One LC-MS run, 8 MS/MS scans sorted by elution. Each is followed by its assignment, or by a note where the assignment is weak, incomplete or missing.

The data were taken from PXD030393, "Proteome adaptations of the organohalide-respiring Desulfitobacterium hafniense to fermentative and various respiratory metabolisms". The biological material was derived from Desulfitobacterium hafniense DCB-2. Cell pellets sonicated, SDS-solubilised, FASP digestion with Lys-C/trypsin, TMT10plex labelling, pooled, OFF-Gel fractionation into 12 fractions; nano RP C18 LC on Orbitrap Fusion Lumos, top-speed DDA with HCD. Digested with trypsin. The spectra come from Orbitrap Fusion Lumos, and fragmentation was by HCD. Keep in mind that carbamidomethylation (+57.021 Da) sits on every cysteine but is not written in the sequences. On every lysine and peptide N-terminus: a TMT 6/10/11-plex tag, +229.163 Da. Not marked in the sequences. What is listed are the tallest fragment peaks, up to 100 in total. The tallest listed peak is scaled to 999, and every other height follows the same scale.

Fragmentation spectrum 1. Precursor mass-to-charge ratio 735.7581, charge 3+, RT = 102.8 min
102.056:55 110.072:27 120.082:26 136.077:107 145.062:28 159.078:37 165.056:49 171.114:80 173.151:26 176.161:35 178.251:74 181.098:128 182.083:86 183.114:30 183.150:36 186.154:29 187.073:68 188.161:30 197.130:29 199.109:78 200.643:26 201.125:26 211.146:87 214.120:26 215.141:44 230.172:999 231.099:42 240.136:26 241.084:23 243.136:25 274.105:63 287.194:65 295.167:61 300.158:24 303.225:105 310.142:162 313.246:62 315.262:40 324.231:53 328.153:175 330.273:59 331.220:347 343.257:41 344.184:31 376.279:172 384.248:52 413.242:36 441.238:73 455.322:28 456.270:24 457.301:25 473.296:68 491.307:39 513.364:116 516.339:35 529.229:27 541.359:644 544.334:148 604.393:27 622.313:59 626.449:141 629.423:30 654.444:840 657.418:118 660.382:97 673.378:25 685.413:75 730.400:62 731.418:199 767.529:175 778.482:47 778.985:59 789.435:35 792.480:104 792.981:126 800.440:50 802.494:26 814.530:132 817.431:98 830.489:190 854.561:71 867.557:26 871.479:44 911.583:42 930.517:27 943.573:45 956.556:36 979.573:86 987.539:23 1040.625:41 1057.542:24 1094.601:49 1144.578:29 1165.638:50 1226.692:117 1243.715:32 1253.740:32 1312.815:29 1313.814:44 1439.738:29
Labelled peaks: 102.056 = imm(E), 136.077 = imm(Y), 182.083 = y1+, 230.172 = intact tag, 274.105 = int(SGE), 295.167 = y2+, 303.225 = a1+, 310.142 = int(PTE-H2O), 324.231 = int(PLI), 328.153 = int(PTE), 331.220 = b1+, 344.184 = int(TEL), 441.238 = int(PTEL), 513.364 = a3+, 541.359 = b3+, 544.334 = int(ADK), 622.313 = y5+, 626.449 = a4+, 654.444 = b4+, 673.378 = int(EADK), 685.413 = int(KPTE), 767.529 = b5+, 792.480 = b11++, 792.981 = b11++ M+1, 854.561 = b6+, 911.583 = b7+, 979.573 = y6+, 1040.625 = b8+, 1094.601 = y7+, 1165.638 = y8+, 1226.692 = b10+
Leading candidate: TPLIISGEADKPTELY
Conf.: 99%

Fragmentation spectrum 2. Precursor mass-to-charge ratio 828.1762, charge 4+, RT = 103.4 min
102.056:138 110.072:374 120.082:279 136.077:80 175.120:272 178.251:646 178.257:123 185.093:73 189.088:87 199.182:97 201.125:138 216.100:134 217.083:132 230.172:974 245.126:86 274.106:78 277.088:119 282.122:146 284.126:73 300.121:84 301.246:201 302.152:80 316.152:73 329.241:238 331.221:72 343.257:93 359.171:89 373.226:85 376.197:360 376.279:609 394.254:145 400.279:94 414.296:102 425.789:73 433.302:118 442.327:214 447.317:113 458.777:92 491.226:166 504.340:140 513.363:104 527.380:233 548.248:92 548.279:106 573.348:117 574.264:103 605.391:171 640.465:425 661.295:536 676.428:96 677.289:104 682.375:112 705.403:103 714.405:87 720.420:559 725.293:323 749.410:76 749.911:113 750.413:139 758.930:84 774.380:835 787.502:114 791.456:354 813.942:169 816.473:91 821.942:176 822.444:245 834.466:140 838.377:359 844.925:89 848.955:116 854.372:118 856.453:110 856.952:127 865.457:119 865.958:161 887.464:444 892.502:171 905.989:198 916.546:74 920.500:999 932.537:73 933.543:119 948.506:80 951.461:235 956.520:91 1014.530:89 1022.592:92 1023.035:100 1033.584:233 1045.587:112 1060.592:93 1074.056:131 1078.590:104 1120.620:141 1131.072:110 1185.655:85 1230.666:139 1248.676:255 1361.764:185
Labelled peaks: 102.056 = imm(E), 110.072 = imm(H), 136.077 = imm(Y), 175.120 = y1+, 230.172 = intact tag, 245.126 = y2-NH3+, 301.246 = a1+, 316.152 = int(VTD), 329.241 = b1+, 359.171 = y3-NH3+, 376.197 = y3+, 442.327 = b2+, 491.226 = y4+, 574.264 = y5-CH4SO+, 605.391 = b3+, 661.295 = y6-CH4SO+, 720.420 = b4+, 725.293 = y6+, 774.380 = y7-CH4SO+, 791.456 = b5+, 821.942 = b12++, 822.444 = b12++ M+1, 838.377 = y7+, 856.453 = b13-H2O++, 856.952 = b13-NH3++, 865.457 = b13++, 865.958 = b13++ M+1, 887.464 = y8-CH4SO+, 892.502 = a6+, 905.989 = b14-H2O++, 920.500 = b6+, 951.461 = y8+, 956.520 = b15-H2O++, 1023.035 = b16++, 1033.584 = b7+, 1120.620 = b8+, 1230.666 = b9-H2O+, 1248.676 = b9+, 1361.764 = b10+
Leading candidate: VLYDAEISQIH(+15.99)QSVTDTNVILSM(+15.99)DNSR
Conf.: 65%

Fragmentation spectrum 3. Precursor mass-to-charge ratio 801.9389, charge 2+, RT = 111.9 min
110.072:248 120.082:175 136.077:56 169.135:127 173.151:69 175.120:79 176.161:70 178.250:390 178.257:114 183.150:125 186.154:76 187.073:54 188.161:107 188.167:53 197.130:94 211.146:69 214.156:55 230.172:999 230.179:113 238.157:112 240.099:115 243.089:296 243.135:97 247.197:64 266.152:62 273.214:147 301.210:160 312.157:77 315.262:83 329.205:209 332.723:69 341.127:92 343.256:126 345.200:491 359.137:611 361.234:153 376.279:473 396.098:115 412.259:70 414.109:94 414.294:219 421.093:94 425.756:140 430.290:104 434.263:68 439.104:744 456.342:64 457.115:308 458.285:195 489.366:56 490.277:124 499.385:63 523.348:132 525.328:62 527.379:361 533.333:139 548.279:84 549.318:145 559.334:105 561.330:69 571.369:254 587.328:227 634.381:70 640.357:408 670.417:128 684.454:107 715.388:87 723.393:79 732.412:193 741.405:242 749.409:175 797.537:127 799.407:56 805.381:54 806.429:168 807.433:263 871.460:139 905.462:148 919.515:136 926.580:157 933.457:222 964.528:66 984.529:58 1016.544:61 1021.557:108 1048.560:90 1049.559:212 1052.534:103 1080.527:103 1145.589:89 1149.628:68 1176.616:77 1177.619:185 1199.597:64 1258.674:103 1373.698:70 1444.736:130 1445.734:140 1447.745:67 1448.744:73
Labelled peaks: 120.082 = imm(F), 230.172 = intact tag, 345.200 = b1+, 376.279 = y1+, 430.290 = a2+, 458.285 = b2+, 523.348 = y2+, 559.334 = a3+, 587.328 = b3+, 670.417 = y3+, 715.388 = b4+, 871.460 = y4-NH3+, 905.462 = a5+, 933.457 = b5+, 1016.544 = y5+, 1052.534 = a6+, 1080.527 = b6+, 1145.589 = y6+, 1258.674 = y7+
Leading candidate: DLEQW(+31.99)FFK
Conf.: 90%

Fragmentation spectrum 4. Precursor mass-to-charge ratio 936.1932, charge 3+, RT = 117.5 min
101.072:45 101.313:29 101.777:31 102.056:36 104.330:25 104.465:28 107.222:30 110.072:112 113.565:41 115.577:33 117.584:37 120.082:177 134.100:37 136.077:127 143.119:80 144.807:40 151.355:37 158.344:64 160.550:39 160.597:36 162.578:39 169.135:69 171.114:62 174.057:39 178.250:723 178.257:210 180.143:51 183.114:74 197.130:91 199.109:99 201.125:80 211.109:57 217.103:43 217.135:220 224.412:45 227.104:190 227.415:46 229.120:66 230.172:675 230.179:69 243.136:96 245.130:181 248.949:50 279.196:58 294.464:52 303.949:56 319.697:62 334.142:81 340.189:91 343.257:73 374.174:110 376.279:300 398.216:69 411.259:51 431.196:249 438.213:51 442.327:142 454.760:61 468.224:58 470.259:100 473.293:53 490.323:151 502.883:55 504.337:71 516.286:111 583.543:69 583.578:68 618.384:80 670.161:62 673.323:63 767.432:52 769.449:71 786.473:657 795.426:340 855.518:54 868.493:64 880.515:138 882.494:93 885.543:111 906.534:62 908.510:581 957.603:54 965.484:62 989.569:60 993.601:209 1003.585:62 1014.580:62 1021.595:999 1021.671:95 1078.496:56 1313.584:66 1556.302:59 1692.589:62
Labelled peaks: 101.072 = imm(Q), 102.056 = imm(E), 110.072 = imm(H), 120.082 = imm(F), 230.172 = intact tag, 334.142 = int(FEG), 374.174 = int(PFE), 376.279 = y1+, 398.216 = b5++, 431.196 = int(PFEG), 454.760 = b6++, 470.259 = b2+, 473.293 = y2-NH3+, 490.323 = y2+, 618.384 = y3+, 673.323 = int(PFEGIE), 767.432 = a5+, 769.449 = y5-NH3+, 786.473 = y5+, 795.426 = b5+, 880.515 = a6+, 885.543 = y6+, 908.510 = b6+, 993.601 = a7+, 1003.585 = b7-H2O+, 1014.580 = y7+, 1021.595 = b7+
Leading candidate: SH(+15.99)PVELIPFEGIEVEVPAQNK
Conf.: 70%

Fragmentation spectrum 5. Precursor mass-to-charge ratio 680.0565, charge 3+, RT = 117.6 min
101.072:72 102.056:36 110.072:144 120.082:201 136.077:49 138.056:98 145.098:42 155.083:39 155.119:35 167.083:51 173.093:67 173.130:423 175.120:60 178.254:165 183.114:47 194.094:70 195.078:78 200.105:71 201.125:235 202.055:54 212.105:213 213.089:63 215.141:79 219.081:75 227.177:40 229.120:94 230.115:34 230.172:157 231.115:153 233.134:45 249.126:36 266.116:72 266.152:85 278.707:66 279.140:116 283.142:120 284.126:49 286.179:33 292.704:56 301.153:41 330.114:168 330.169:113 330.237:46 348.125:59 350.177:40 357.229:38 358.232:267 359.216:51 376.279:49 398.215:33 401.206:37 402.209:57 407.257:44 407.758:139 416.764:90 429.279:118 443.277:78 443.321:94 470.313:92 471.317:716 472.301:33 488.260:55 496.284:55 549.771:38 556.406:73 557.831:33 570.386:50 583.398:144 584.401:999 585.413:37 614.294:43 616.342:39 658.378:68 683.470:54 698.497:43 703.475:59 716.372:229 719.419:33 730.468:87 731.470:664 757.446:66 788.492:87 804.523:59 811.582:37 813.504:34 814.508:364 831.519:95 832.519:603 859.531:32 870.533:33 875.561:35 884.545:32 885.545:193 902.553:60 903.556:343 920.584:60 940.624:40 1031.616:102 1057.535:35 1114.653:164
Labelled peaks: 101.072 = imm(Q), 102.056 = imm(E), 110.072 = imm(H), 175.120 = y1+, 230.172 = intact tag, 359.216 = b1+, 488.260 = b2+, 549.771 = b7++, 585.413 = y5+, 614.294 = b8++, 698.497 = y6+, 716.372 = b4+, 719.419 = y12++, 811.582 = y7+, 940.624 = y8+
Leading candidate: EEIDH(+15.99)TQELLIALLR
Conf.: 40%

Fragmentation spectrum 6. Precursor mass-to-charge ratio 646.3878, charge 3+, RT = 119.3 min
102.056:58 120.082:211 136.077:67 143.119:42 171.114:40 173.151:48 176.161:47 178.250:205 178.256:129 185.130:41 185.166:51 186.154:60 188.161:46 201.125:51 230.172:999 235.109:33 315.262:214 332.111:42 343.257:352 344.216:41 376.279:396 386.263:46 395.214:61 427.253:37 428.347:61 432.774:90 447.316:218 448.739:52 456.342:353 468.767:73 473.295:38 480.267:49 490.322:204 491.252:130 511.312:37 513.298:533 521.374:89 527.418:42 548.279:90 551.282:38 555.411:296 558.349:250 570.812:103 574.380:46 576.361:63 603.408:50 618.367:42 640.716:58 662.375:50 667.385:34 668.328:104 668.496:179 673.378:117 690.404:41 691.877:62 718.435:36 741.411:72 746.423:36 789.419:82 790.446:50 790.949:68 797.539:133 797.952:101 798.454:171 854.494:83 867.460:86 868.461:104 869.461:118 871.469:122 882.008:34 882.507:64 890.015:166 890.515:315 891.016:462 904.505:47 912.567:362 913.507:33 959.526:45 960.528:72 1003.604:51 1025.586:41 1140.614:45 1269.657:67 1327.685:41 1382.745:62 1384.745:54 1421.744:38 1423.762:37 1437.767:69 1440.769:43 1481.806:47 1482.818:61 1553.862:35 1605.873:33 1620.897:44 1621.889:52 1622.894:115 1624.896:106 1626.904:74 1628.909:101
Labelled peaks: none made
Leading candidate: unknown

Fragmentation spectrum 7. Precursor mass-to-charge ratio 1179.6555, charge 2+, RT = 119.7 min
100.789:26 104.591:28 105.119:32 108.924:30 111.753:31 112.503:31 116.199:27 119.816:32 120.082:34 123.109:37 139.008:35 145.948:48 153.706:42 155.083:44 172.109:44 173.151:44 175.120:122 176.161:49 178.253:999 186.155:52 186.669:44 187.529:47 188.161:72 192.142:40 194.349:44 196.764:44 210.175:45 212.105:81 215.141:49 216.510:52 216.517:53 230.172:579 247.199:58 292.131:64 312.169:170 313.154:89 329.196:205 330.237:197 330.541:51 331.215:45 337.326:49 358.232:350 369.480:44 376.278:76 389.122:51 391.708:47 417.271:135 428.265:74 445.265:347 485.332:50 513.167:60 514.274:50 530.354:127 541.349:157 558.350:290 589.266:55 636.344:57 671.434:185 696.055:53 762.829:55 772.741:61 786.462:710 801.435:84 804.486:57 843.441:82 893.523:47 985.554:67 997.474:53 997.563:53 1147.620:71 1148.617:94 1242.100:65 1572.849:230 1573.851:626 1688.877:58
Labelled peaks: 155.083 = int(PG), 175.120 = y1+, 212.105 = int(PN), 215.141 = int(TL), 230.172 = intact tag, 292.131 = int(TW(+3.99)), 312.169 = y3-NH3+, 313.154 = int(PNT), 329.196 = y3+, 330.237 = a1+, 358.232 = b1+, 417.271 = a2+, 428.265 = y4+, 445.265 = b2+, 530.354 = a3+, 541.349 = y5+, 558.350 = b3+, 671.434 = b4+, 786.462 = b5+, 843.441 = y7-NH3+, 997.563 = b7+, 1147.620 = y10+, 1148.617 = y10+ M+1, 1572.849 = y14+
Leading candidate: QSLLDPNTLSVTW(+3.99)ELVPGR
Conf.: 85%

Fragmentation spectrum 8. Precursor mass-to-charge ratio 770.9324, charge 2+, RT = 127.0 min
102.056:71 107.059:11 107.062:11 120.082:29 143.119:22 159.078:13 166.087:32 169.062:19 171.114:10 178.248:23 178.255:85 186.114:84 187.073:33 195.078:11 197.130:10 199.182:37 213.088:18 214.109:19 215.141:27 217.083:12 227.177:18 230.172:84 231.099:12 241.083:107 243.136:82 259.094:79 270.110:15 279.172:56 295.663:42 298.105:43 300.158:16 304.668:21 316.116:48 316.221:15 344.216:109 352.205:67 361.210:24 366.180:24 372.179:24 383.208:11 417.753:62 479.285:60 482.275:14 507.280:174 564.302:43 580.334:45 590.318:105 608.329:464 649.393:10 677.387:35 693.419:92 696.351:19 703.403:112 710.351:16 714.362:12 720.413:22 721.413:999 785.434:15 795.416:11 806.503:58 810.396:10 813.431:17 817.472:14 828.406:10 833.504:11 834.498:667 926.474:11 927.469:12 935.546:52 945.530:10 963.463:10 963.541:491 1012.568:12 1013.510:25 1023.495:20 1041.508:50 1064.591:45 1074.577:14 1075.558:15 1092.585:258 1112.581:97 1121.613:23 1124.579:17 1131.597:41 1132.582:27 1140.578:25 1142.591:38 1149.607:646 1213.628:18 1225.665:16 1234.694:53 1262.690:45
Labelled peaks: 102.056 = imm(E), 120.082 = imm(F), 143.119 = int(GL-CO), 159.078 = int(EG-CO), 166.087 = y1+, 169.062 = int(EG-H2O), 171.114 = int(GL), 187.073 = int(EG), 197.130 = int(TL-H2O), 199.182 = int(LL-CO), 215.141 = int(TL), 227.177 = int(LL), 230.172 = intact tag, 231.099 = int(EE-CO), 241.083 = int(EE-H2O), 243.136 = int(LE), 259.094 = int(EE), 279.172 = y2+, 298.105 = int(EEG-H2O), 300.158 = int(EGL), 316.116 = int(EEG), 316.221 = a1+, 344.216 = b1+, 372.179 = int(LEE), 479.285 = a2+, 507.280 = b2+, 580.334 = a3+, 590.318 = b3-H2O+, 608.329 = b3+, 693.419 = a4+, 703.403 = b4-H2O+, 721.413 = b4+, 806.503 = a5+, 817.472 = b5-NH3+, 834.498 = b5+, 935.546 = a6+, 945.530 = b6-H2O+, 963.541 = b6+, 1064.591 = a7+, 1074.577 = b7-H2O+, 1075.558 = b7-NH3+, 1092.585 = b7+, 1121.613 = a8+, 1131.597 = b8-H2O+, 1132.582 = b8-NH3+, 1149.607 = b8+, 1234.694 = a9+, 1262.690 = b9+
Leading candidate: NYTLLEEGLIF
Conf.: 99%